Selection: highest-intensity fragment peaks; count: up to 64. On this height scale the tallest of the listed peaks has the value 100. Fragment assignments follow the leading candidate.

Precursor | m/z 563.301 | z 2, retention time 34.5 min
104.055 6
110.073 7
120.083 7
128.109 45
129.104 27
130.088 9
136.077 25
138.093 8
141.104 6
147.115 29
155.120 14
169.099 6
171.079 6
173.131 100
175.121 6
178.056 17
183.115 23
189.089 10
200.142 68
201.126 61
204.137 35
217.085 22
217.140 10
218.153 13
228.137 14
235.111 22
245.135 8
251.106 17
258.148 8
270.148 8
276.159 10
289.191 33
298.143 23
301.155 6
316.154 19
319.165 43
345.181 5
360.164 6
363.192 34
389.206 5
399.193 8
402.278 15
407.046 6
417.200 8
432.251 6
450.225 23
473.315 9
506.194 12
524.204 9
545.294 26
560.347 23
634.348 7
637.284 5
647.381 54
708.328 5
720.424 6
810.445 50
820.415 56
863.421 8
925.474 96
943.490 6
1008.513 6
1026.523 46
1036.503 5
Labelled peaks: y1-H2O at 129.10, y1-NH3 at 130.09, immonium Y at 136.08, y1 at 147.12, a2 at 173.13, b2-H2O at 183.12, TD-CO internal at 189.09, y2-H2O at 200.14, b2 at 201.13, TD internal at 217.09, y2 at 218.15, YS internal at 251.11, y3 at 289.19, b3-H2O at 298.14, b3 at 316.15, y4 at 402.28, y5 at 473.32, y6 at 560.35, y7 at 647.38, y8 at 810.45, y9 at 925.47, y10-H2O at 1008.51, y10 at 1026.52
Putative IDs: {"VTDYSSAIAAK": 0.99}
PTMs: none | Matched intensity: 59% | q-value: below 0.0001 | Observed mass: 1124.587 Da | Stretches of unproven order: none

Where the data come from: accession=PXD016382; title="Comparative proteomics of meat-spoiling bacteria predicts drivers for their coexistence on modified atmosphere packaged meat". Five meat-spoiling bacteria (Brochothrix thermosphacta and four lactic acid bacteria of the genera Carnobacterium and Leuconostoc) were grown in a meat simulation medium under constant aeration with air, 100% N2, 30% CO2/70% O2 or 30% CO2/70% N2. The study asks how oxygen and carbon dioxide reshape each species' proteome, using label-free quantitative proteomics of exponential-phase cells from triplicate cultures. Conditions of this sample: material: bacterial cells; medium: meat simulation medium; time: exponential growth phase. Digestion of the proteins employed trypsin. The peptide ions were fragmented by HCD; the mass spectrometer was Q Exactive HF-X.